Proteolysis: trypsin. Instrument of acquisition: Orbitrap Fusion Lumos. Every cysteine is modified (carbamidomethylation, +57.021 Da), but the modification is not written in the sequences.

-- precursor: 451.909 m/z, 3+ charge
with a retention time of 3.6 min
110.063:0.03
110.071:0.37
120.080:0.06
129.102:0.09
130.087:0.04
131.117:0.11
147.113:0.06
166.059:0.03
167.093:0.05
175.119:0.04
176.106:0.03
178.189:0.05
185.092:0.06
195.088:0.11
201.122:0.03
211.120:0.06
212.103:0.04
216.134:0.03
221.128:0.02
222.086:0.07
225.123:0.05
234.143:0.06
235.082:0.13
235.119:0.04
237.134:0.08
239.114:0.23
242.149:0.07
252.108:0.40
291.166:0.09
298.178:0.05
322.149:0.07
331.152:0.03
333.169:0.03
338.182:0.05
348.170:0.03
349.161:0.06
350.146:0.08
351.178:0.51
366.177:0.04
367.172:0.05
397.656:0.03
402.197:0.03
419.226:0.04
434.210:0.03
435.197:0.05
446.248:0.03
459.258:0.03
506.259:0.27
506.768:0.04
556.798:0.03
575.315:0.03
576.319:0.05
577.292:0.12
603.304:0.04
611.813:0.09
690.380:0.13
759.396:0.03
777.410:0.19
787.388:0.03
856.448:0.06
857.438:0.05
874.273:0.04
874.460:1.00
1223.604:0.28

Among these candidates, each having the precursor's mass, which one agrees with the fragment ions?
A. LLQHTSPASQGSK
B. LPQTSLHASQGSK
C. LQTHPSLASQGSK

Which one? C, LQTHPSLASQGSK.

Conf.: 0.99
Matched peaks:
ion	m/z
imm H	110.071
y1-H2O	129.102
y1-NH3	130.087
y1	147.113
internal-PS	185.092
internal-SL	201.122
internal-TH-CO	211.120
y2-H2O	216.134
b2-NH3	225.123
y2	234.143
internal-HP	235.119
internal-TH	239.114
b2	242.149
y3	291.166
internal-PSL	298.178
internal-HPS	322.149
internal-QTH-H2O	349.161
internal-QTH	367.172
y4-NH3	402.197
y4	419.226
y5	506.259
y11++	556.798
y6	577.292
y12-H2O++	611.813
y7	690.380
y8-H2O	759.396
y8	777.410
y9-H2O	856.448
y9-NH3	857.438
y9	874.460
y12-NH3	1223.604